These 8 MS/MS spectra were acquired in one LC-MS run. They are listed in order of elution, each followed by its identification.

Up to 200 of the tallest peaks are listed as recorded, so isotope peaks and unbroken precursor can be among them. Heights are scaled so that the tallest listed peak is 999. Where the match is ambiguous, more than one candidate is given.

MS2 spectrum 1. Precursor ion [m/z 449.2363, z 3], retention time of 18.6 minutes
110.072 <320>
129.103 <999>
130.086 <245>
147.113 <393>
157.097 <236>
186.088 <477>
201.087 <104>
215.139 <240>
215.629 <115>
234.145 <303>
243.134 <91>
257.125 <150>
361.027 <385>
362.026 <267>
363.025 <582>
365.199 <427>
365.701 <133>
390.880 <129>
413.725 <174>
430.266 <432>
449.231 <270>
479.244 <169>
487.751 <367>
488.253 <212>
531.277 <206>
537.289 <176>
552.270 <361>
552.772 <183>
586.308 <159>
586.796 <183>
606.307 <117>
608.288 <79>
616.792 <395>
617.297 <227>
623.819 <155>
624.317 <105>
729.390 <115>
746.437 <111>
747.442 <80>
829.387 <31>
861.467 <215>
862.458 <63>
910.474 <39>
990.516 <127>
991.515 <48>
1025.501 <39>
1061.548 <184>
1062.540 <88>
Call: VGQAEDSTKPVSK
Estimated probability: 0.99
PTMs: none; Calculated monoisotopic mass: 1344.6885 Da; Bond coverage: 9 of 12; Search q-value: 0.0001
Identified fragments: a2 at 129.103, y1-NH3 at 130.086, y1 at 147.113, b2 at 157.097, internal-GQ at 186.088, internal-AE at 201.087, y2 at 234.145, internal-GQA at 257.125, y4 at 430.266, y10 2+ at 531.277, y11-NH3 2+ at 586.796, y12 2+ at 623.819, y12 2+ isotope at 624.317, y7 at 746.437, y7 isotope at 747.442, y8 at 861.467, y9 at 990.516, y9 isotope at 991.515, y10 at 1061.548

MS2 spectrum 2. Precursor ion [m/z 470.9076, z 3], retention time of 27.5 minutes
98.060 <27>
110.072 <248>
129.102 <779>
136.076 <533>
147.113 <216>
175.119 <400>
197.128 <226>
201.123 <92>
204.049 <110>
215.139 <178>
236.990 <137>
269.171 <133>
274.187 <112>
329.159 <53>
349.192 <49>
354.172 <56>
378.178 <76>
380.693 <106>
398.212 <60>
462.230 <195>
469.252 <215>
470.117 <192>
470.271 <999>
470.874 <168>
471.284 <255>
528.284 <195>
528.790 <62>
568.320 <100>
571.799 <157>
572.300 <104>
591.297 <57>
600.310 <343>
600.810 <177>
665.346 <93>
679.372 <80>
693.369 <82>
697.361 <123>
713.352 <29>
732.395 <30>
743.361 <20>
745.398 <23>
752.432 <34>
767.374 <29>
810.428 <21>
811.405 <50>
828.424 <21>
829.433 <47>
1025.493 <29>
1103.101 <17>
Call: GGPGSASLSPPRGDR
Estimated probability: 0.90
PTMs: none; Calculated monoisotopic mass: 1409.7011 Da; Bond coverage: 6 of 14; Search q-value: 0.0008
Identified fragments: y1 at 175.119, y3-H2O at 329.159, y6 2+ at 349.192, y10 2+ at 528.284, y10 2+ isotope at 528.790, y11 2+ at 571.799, y11 2+ isotope at 572.300, y12-H2O 2+ at 591.297, y12 2+ at 600.310, y12 2+ isotope at 600.810, y6-H2O at 679.372, y7-NH3 at 767.374, b10 at 811.405

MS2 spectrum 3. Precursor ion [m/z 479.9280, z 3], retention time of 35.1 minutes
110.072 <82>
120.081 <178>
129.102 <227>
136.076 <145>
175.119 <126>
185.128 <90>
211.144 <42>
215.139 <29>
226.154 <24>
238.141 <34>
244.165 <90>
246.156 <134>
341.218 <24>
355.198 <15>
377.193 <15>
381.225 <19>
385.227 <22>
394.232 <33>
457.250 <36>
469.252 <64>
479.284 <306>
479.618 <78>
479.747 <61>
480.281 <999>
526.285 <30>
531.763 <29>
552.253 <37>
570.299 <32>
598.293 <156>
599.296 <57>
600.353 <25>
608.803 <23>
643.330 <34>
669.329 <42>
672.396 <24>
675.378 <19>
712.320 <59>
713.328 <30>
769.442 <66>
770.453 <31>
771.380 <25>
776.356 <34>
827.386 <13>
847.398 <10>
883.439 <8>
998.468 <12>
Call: RTPNEAPSVLEPK
Estimated probability: 0.90
PTMs: none; Calculated monoisotopic mass: 1436.7623 Da; Bond coverage: 5 of 12; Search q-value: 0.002
Identified fragments: y1-H2O at 129.102, y2-H2O at 226.154, y2 at 244.165, y3-H2O at 355.198, y7 2+ at 385.227, b4 at 469.252, internal-PSVLE at 526.285, a5 at 570.299, b5 at 598.293, b5 isotope at 599.296, b6 at 669.329, y6 at 672.396, y7 at 769.442

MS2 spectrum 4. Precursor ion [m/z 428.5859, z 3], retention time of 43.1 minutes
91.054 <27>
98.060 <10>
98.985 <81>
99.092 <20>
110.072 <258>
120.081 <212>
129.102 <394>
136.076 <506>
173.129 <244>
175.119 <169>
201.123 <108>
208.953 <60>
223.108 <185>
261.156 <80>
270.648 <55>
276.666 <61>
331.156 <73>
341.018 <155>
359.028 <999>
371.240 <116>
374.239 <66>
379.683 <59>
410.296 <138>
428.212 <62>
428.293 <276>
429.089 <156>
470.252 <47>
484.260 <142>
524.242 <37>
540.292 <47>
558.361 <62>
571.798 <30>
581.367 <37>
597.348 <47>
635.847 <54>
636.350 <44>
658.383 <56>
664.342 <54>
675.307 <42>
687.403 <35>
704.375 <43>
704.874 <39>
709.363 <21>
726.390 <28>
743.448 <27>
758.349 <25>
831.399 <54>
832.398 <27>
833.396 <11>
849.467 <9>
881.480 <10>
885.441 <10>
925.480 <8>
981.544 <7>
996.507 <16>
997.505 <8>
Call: ARQQLEALLNK
Estimated probability: 0.90
PTMs: none; Calculated monoisotopic mass: 1282.7357 Da; Bond coverage: 5 of 10; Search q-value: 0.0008
Identified fragments: y1-H2O at 129.102, y2 at 261.156, y3 at 374.239, b4 at 484.260, y5 at 558.361, b5 at 597.348, y6 at 687.403, b6-NH3 at 709.363, b6 at 726.390

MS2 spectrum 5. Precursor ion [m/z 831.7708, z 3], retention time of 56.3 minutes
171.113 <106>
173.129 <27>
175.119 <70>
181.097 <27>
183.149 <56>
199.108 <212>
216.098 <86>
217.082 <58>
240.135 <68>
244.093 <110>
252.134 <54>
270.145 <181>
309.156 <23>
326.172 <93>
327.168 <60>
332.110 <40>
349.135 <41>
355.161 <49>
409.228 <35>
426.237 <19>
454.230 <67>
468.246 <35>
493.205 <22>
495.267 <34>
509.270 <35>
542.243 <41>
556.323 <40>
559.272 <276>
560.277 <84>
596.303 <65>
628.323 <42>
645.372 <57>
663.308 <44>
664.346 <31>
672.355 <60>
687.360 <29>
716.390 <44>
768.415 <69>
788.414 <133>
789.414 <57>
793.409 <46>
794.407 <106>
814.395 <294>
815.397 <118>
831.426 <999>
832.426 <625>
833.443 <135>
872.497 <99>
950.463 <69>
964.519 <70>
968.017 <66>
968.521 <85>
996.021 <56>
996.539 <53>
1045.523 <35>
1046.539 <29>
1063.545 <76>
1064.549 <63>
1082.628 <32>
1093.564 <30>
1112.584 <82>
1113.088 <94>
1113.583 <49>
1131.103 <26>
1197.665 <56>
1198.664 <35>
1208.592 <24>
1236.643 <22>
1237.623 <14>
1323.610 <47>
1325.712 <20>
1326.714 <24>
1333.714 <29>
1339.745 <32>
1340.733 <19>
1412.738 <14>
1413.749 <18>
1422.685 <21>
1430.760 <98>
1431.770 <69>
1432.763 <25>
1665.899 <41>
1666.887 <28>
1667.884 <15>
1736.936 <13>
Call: TPAPAASPEQLPPHKTPTLPLDQS
Estimated probability: 0.90
PTMs: none; Calculated monoisotopic mass: 2492.2911 Da; Bond coverage: 11 of 23; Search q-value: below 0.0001
Identified fragments: a2 at 171.113, b2-H2O at 181.097, b2 at 199.108, y2-H2O at 216.098, y2-NH3 at 217.082, internal-APA at 240.135, internal-DQ at 244.093, b3-H2O at 252.134, b3 at 270.145, internal-PLD at 326.172, internal-PAAS at 327.168, y3-NH3 at 332.110, y3 at 349.135, internal-PEQ at 355.161, internal-PLDQ at 454.230, internal-PEQL at 468.246, b6 at 509.270, y5-NH3 at 542.243, y5 at 559.272, y5 isotope at 560.277, b7 at 596.303, y6 at 672.355, b10 at 950.463, b19 2+ at 968.017, b19 2+ isotope at 968.521, b11-H2O at 1045.523, b11 at 1063.545, b11 isotope at 1064.549, y21 2+ at 1112.584, y21 2+ isotope at 1113.088, y21 2+ 2nd isotope at 1113.583, y11 at 1236.643, y12 at 1333.714, y13-H2O at 1412.738, y13-NH3 at 1413.749, y13 at 1430.760, y13 isotope at 1431.770, y13 2nd isotope at 1432.763

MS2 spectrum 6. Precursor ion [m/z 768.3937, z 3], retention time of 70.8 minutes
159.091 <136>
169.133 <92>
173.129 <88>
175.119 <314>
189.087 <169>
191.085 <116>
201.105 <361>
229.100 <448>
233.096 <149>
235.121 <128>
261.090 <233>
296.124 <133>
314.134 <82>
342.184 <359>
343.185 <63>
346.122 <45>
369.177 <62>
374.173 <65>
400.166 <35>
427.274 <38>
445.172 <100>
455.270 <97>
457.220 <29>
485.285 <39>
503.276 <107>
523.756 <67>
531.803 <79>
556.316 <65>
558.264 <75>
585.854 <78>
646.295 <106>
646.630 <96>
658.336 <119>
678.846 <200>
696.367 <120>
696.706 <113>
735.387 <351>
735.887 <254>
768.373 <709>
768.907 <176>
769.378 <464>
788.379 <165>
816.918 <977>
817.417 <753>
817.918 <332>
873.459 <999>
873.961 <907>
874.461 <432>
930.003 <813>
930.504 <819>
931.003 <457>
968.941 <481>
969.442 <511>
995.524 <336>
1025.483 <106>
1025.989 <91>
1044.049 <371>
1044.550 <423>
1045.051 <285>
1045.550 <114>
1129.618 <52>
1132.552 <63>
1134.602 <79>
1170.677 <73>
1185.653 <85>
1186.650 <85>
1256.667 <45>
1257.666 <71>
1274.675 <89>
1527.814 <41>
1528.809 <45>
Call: DTPMLLYLNTHTALEQMRR
Estimated probability: 0.90
PTMs: none; Calculated monoisotopic mass: 2302.1562 Da; Bond coverage: 8 of 18; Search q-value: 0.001
Identified fragments: y1 at 175.119, a2 at 189.087, internal-PM-CO at 201.105, internal-PM at 229.100, b3-H2O at 296.124, b3 at 314.134, internal-PML at 342.184, internal-PML isotope at 343.185, b4 at 445.172, internal-PMLL at 455.270, b5 at 558.264, y11 2+ at 678.846, y17 3+ at 696.367, y17 3+ isotope at 696.706, y12 2+ at 735.387, y12 2+ isotope at 735.887, y13 2+ at 816.918, y13 2+ isotope at 817.417, y13 2+ 2nd isotope at 817.918, y14 2+ at 873.459, y14 2+ isotope at 873.961, y14 2+ 2nd isotope at 874.461, y15 2+ at 930.003, y15 2+ isotope at 930.504, y15 2+ 2nd isotope at 931.003, y16 2+ at 995.524, y17 2+ at 1044.049, y17 2+ isotope at 1044.550, y17 2+ 2nd isotope at 1045.051, y17 2+ 3rd isotope at 1045.550

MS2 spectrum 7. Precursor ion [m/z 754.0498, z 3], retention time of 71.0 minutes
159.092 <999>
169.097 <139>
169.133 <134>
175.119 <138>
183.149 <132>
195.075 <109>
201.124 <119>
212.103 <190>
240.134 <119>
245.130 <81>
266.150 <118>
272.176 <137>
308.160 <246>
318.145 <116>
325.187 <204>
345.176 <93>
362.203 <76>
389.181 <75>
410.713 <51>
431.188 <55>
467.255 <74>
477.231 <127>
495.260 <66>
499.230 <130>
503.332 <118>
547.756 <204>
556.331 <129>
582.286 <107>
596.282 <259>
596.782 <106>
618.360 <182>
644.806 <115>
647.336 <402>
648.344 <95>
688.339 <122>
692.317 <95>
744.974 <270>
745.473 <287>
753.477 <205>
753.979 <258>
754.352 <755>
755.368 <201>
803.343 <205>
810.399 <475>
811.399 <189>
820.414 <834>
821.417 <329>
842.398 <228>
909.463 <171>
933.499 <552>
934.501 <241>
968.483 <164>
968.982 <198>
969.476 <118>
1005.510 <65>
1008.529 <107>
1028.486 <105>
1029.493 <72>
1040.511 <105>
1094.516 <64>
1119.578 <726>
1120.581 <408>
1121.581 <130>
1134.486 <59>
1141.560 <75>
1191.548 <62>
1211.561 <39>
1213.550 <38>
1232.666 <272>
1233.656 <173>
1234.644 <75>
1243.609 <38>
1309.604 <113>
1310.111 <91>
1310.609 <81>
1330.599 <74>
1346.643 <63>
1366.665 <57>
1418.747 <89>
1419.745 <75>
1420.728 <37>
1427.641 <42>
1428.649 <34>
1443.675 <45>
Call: NPLSTSNQWLWISDDTVRK
Estimated probability: 0.99
PTMs: none; Calculated monoisotopic mass: 2259.1284 Da; Bond coverage: 9 of 18; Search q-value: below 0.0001
Identified fragments: imm(W) at 159.092, b2-NH3 at 195.075, internal-LS at 201.124, b2 at 212.103, b3-NH3 at 308.160, b3 at 325.187, y7 2+ at 410.713, internal-TSNQ at 431.188, y8 2+ at 467.255, b5-H2O at 495.260, y4 at 503.332, b6-H2O at 582.286, y5 at 618.360, y7 at 820.414, y7 isotope at 821.417, b8 at 842.398, y8 at 933.499, y8 isotope at 934.501, y16 2+ at 968.483, y16 2+ isotope at 968.982, y16 2+ 2nd isotope at 969.476, b9 at 1028.486, b9 isotope at 1029.493, y9 at 1119.578, y9 isotope at 1120.581, y9 2nd isotope at 1121.581, b10 at 1141.560, y10 at 1232.666, y11 at 1418.747, y11 isotope at 1419.745
Probably mixed in: YGPQYGHPPPPPPPPDYGPHADSPVLMVYGLDQSK, charge 5, m/z 754.97; its peaks: b3 at 318.145, y3 at 362.203, y4 at 477.231, y6 at 647.336, b7 at 803.343, y7 at 810.399, y8 at 909.463, y9 at 1040.511

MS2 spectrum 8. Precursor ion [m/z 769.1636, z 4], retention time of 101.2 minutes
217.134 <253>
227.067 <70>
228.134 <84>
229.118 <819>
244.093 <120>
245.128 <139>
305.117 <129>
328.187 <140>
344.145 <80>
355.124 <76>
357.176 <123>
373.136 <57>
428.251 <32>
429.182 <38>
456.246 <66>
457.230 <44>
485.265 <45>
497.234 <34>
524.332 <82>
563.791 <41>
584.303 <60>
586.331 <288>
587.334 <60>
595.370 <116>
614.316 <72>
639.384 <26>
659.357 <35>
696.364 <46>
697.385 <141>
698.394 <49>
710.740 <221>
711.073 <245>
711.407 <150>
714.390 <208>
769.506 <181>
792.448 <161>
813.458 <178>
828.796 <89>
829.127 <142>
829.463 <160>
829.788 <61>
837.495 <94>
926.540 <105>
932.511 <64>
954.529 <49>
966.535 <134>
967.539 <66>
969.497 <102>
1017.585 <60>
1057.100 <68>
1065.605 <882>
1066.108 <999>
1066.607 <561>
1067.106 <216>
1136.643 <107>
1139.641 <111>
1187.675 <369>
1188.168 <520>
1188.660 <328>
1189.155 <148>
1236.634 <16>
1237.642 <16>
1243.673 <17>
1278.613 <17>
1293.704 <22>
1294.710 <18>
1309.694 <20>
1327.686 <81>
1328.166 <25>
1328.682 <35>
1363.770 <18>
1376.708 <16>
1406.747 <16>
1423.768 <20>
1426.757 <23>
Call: DLVEDQPFPGLLRTENLGLEELAHVLR
Estimated probability: 0.90
PTMs: none; Calculated monoisotopic mass: 3072.6244 Da; Bond coverage: 11 of 26; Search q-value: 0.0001
Identified fragments: internal-PF-CO at 217.134, internal-NL at 228.134, b2 at 229.118, internal-DQ at 244.093, internal-PF at 245.128, b3 at 328.187, internal-VED at 344.145, internal-EDQ-H2O at 355.124, internal-ENL at 357.176, internal-EDQ at 373.136, b4 at 457.230, y4 at 524.332, y5 at 595.370, y19 3+ at 710.740, y19 3+ isotope at 711.073, y19 3+ 2nd isotope at 711.407, y7 at 837.495, y8 at 966.535, y8 isotope at 967.539, b17 2+ at 969.497, y19-NH3 2+ at 1057.100, y19 2+ at 1065.605, y19 2+ isotope at 1066.108, y19 2+ 2nd isotope at 1066.607, y19 2+ 3rd isotope at 1067.106, y10 at 1136.643, y21 2+ at 1187.675, y21 2+ isotope at 1188.168, y21 2+ 2nd isotope at 1188.660, y21 2+ 3rd isotope at 1189.155, y12 at 1363.770

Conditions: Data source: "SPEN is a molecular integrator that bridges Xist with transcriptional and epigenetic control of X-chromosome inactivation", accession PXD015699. The sample analysed here came from Mus musculus. The study asks how the Xist-binding protein SPEN mediates gene silencing during X-chromosome loss of activity in mouse embryos and embryonic stem cells. Proteomics after GFP-trap pull-down from nuclear extracts was used to identify protein partners of SPEN's SPOC domain. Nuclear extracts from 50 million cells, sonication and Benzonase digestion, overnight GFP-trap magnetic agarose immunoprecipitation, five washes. The digesting enzyme was trypsin. Spectra were recorded on Q Exactive HF-X using HCD fragmentation.